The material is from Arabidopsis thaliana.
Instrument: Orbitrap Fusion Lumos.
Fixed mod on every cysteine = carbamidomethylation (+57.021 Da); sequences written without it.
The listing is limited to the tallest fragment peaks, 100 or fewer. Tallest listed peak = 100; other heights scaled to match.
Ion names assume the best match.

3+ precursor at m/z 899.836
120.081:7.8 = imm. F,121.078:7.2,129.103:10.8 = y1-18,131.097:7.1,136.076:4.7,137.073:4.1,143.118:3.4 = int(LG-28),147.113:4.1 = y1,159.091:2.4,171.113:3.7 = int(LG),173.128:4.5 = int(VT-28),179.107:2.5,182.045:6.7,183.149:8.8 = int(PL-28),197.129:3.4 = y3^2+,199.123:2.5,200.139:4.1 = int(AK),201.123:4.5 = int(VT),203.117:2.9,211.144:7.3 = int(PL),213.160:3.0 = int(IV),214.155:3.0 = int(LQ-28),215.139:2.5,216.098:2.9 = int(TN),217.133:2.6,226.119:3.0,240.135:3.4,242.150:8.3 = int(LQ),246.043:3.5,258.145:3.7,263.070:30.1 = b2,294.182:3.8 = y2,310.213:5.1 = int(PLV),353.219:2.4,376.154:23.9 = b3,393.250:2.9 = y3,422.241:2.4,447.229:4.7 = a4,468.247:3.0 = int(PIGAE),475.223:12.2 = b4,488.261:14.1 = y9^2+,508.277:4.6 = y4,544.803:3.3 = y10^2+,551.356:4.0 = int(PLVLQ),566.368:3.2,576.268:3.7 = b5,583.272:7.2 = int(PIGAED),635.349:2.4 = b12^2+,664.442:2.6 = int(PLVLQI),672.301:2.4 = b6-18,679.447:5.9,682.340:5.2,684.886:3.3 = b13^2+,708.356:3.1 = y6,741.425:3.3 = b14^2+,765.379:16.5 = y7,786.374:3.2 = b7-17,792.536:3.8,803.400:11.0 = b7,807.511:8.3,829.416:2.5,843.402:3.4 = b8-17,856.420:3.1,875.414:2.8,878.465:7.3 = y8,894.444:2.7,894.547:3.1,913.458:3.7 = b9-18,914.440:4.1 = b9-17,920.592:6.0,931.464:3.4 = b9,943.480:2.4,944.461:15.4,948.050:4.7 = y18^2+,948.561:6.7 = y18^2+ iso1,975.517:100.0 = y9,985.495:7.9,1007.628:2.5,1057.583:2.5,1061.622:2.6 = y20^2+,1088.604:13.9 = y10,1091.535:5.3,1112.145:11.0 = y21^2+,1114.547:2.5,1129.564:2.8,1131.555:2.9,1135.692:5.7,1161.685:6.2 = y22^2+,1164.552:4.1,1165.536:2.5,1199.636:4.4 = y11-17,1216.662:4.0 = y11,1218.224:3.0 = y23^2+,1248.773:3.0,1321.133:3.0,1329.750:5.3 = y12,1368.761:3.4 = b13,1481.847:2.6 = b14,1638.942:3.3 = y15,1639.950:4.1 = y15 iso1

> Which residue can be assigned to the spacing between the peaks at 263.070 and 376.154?
Between the peaks lies a gap of 113.084, matching leucine or isoleucine (L/I), for which the residue mass is 113.084.

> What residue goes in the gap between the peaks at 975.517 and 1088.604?
The residue matching the gap of 113.087 is leucine or isoleucine (L/I), residue mass 113.084.

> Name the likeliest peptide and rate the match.
DM[Oxidation]IVTNLGAKPLVLQIPIGAEDVFK - near certain, 99%

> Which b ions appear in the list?
b2, b3, b4, b5, b7, b9, b12, b13 and b14.